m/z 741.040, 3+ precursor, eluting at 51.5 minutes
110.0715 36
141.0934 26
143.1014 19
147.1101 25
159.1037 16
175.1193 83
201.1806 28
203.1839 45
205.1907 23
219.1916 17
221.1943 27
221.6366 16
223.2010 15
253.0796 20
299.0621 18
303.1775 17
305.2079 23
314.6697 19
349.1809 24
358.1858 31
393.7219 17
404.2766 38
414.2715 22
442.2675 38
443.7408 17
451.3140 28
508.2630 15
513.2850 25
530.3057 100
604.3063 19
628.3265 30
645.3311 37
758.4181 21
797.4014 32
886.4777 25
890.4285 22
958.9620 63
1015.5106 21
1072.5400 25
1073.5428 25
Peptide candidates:
1. [+304.2054]-HADSVAELGEQIDNLQR with a sodium ion in place of a proton (+21.982 Da) (unlocalised)	fairly confident, 90%
Measured neutral mass: 2220.098 Da
Assigned peaks:
m/z 530.3057: y4
m/z 175.1193: y1
m/z 442.2675: b1
m/z 645.3311: y5
m/z 110.0715: imm H
m/z 797.4014: y14++
m/z 358.1858: b4++
m/z 628.3265: b3
m/z 513.2850: y4-NH3
m/z 886.4777: y7
m/z 1073.5428: y9 isotope
m/z 1072.5400: y9
m/z 349.1809: b4-H2O++
m/z 890.4285: y16++
m/z 414.2715: a1
m/z 1015.5106: y8
m/z 758.4181: y6
m/z 314.6697: b3++
m/z 303.1775: y2
m/z 443.7408: y7++
m/z 221.6366: b1++
m/z 508.2630: y8++

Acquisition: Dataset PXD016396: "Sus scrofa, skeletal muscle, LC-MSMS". This sample is of Sus scrofa domesticus origin. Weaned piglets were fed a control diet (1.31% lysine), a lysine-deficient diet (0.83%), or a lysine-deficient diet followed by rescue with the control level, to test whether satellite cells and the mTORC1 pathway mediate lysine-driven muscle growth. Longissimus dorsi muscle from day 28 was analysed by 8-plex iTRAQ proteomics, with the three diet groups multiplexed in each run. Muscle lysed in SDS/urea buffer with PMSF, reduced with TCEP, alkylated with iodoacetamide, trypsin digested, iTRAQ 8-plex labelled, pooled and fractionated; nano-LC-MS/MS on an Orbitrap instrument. Sample details: run type: fraction series; strain: Duroc x Landrace x Large White crossbred; material: longissimus dorsi skeletal muscle; multiplexed diets: control (1.31% lysine), lysine deficiency (0.83% lysine), lysine rescue, pooled reference; fraction: 10. Digestion of the proteins employed trypsin. Instrument: Orbitrap Fusion (fragmentation by HCD).